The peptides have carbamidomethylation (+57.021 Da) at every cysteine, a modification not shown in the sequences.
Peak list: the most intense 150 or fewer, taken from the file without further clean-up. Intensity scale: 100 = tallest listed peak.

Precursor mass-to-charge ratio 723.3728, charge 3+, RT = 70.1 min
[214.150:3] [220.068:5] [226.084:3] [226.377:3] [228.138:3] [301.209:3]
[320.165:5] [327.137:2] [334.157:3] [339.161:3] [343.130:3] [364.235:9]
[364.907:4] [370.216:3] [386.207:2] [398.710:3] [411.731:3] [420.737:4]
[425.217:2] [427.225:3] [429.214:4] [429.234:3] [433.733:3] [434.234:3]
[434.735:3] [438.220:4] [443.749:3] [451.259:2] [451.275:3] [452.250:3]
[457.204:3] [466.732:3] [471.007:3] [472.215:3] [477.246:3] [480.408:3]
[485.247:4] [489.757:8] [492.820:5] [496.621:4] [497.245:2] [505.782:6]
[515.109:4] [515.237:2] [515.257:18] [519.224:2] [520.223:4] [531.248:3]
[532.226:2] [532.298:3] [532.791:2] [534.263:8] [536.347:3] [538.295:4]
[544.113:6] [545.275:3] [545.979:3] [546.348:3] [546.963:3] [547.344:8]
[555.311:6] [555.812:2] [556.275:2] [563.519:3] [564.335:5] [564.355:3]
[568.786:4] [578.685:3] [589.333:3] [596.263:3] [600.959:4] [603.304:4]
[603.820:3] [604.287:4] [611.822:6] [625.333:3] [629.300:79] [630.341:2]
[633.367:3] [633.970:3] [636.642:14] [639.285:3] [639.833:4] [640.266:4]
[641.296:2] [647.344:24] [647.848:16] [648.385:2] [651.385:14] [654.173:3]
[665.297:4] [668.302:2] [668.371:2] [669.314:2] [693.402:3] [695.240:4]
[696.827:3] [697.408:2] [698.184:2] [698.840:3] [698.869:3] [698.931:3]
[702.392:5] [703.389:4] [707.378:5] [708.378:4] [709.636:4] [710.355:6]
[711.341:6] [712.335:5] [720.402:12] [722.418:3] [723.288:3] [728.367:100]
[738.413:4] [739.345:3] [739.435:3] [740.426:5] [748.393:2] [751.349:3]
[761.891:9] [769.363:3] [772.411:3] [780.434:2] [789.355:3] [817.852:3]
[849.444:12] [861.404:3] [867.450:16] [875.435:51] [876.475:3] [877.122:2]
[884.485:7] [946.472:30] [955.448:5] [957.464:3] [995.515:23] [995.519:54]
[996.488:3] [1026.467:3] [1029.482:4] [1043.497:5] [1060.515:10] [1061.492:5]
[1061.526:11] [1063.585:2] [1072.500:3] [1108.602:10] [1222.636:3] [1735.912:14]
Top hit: LIHSLSSEQLNAFVNENPR
Chance of being right: 0.99
Molecular formula: C94H150N28O31
Mass error: -2.6 ppm
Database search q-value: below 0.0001
Protein match: Dynamin-like GTPase msp1, mitochondrial (msp1, P87320)
Position in protein: 851-869
Observed mass: 2167.097 Da
Order taken from the database: L1-H3, S4-L5, E16-R19
Annotation:
- b3, 364.235
- y7-H2O^2, 429.214
- y7^2, 438.220
- int VNEN, 457.204
- y4-H2O, 497.245
- y4, 515.257
- b5, 564.355
- b11-NH3^2, 603.304
- b11^2, 611.822
- y5, 629.300
- b6-H2O, 633.367
- b12^2, 647.344
- b12^2 iso1, 647.848
- b6, 651.385
- y6-H2O, 710.355
- y6-NH3, 711.341
- b7-H2O, 720.402
- y6, 728.367
- b7, 738.413
- b14-NH3^2, 761.891
- b8-H2O, 849.444
- b8, 867.450
- y7, 875.435
- y8, 946.472
- b9, 995.515
- y9-NH3, 1043.497
- y9, 1060.515
- y9 iso1, 1061.526
- b10, 1108.602
- b11, 1222.636

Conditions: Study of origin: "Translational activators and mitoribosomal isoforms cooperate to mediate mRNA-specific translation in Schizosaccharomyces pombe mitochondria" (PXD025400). Organism of origin: Schizosaccharomyces pombe 927. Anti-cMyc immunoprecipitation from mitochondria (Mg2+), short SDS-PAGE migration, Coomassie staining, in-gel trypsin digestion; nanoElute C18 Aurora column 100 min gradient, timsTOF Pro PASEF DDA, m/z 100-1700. Experimental condition: material: mitochondria; extract: anti-cMyc immunoprecipitate. Proteolysis was carried out with trypsin. The mass spectrometer used for acquisition was timsTOF Pro.